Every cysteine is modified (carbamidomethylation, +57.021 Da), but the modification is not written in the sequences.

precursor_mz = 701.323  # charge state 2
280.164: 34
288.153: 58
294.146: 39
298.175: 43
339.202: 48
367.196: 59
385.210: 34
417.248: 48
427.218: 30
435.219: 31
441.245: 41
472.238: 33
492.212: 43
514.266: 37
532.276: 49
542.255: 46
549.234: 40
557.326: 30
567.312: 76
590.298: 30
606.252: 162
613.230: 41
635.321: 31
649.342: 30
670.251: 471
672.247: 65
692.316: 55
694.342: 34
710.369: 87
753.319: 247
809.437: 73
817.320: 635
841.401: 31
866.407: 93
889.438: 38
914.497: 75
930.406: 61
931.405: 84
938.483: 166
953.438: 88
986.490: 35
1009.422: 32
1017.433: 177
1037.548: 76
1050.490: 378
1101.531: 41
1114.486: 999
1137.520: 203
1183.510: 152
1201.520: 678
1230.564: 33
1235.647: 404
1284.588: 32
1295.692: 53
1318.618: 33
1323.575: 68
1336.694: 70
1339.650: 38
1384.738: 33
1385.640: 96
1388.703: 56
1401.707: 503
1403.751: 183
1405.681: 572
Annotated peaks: [(1114.49, "y10"), (1201.52, "y11"), (817.32, "y7"), (670.25, "y6"), (1050.49, "y10-CH4SO"), (753.32, "y7-CH4SO"), (1137.52, "y11-CH4SO"), (1017.43, "y9"), (606.25, "y6-CH4SO"), (1183.51, "y11-H2O"), (866.41, "y8-CH4SO"), (953.44, "y9-CH4SO"), (567.31, "b6-H2O"), (930.41, "y8"), (367.20, "b4-H2O"), (288.15, "b3"), (692.32, "precursor-H2O 2+"), (492.21, "y4-CH4SO"), (298.18, "int. ISP"), (613.23, "y5"), (549.23, "y10-NH3 2+"), (294.15, "y2"), (385.21, "b4"), (280.16, "int. ISP-H2O"), (472.24, "b5")]
Shortlist:
1. SISPSIFGGM[Oxidation]DM[Oxidation]K, probability 0.99
PTMs: oxidation on M10 and oxidation on M12
Elemental formula: C59H96N14O21S2
Theoretical neutral mass: 1400.6316 Da
Matched intensity: 59%
Backbone bonds with an ion: 8 of 12
Observed mass: 1400.631 Da
Order not fixed by the main ion series: S1-I2, G9-D11, M12-K13

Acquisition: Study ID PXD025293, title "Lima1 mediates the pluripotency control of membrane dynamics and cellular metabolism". The sample was taken from Mus musculus. Experimental condition: treatment: proximity-dependent biotinylation of Lima1 interactors; extract: anti-biotin antibody enrichment of biotinylated peptides. Digestion: trypsin. Which instrument? timsTOF Pro. Note that fragments of known charge are reported as if singly charged.